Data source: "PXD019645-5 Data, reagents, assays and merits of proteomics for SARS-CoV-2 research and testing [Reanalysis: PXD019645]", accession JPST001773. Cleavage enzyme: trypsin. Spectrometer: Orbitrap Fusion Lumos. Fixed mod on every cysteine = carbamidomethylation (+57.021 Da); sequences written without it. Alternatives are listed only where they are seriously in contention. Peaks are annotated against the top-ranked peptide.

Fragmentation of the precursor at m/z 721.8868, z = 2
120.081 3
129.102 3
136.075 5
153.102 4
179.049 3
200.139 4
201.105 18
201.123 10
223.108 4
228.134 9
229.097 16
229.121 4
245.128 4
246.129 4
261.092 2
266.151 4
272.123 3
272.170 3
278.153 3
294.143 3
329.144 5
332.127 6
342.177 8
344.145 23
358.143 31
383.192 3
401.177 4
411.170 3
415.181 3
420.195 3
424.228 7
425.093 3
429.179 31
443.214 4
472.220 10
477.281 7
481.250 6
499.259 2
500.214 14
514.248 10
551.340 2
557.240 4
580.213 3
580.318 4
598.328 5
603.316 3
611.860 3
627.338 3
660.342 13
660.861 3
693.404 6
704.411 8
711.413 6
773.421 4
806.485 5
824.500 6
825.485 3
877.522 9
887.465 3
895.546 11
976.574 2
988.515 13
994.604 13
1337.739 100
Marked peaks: y2 278.153 | y5 603.316 | y6 660.342 | y7 773.421 | y8 887.465 | y9 988.515 | b2 228.134 | b3 342.177 | y1-H2O 129.102 | a2 200.139
Putative peptide: LNNITNIGPLDMK
Reliability: fairly high
Competing matches: none in contention
Mods: none
Elemental formula: C62H107N17O20S
Share of listed intensity explained: 12%
Backbone bonds with an ion: 8 of 12
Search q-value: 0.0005
Measured neutral mass: 1441.759 Da
Residues whose order the peaks leave open: L1-N2, P9-D11, M12-K13